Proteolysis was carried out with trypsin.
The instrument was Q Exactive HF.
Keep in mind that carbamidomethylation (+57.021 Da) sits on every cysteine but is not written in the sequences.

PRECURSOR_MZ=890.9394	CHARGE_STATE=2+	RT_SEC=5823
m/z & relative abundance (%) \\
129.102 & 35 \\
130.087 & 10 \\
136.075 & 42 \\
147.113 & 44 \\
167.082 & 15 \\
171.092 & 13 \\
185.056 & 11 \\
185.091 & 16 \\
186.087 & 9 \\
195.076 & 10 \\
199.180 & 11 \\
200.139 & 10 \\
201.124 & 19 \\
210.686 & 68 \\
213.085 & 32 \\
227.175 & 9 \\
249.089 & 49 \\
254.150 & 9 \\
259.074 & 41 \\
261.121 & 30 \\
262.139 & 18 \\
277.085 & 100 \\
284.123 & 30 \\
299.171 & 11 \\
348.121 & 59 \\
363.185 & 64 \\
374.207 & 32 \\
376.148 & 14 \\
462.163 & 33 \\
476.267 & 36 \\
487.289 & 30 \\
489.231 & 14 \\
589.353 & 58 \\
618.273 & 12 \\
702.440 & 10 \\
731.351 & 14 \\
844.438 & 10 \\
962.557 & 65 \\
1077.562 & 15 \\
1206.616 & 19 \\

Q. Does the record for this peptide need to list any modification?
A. Yes, the peptide bears oxidation on M1.

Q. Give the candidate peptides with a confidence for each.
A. M(+15.99)EANLEDPYILITDK
Match confidence: 0.99

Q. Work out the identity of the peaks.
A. y1 = 147.113, y2 = 262.139, y3 = 363.185, y4 = 476.267, y5 = 589.353, y6 = 702.440, y8 = 962.557, y9 = 1077.562, y10 = 1206.616, b2 = 277.085, b3 = 348.121, b4 = 462.163, y1-H2O = 129.102, y1-NH3 = 130.087, b2-CH4SO = 213.085, b2-H2O = 259.074, b3-CH4SO = 284.123, a2 = 249.089, internal AN = 186.087, internal IL-CO = 199.180, internal IL = 227.175, internal PY = 261.121, internal ANL = 299.171, internal PYI = 374.207, internal DPY = 376.148, internal PYIL = 487.289, internal DPYI = 489.231, imm Y = 136.075

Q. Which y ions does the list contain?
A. y1, y2, y3, y4, y5, y6, y8, y9 and y10.

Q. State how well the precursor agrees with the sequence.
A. m/z calculated: 890.9373. Resulting error: +2.3 ppm.

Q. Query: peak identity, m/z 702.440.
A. The peak at m/z 702.440 is y6: the last 6 residues (ILITDK), charge 1+.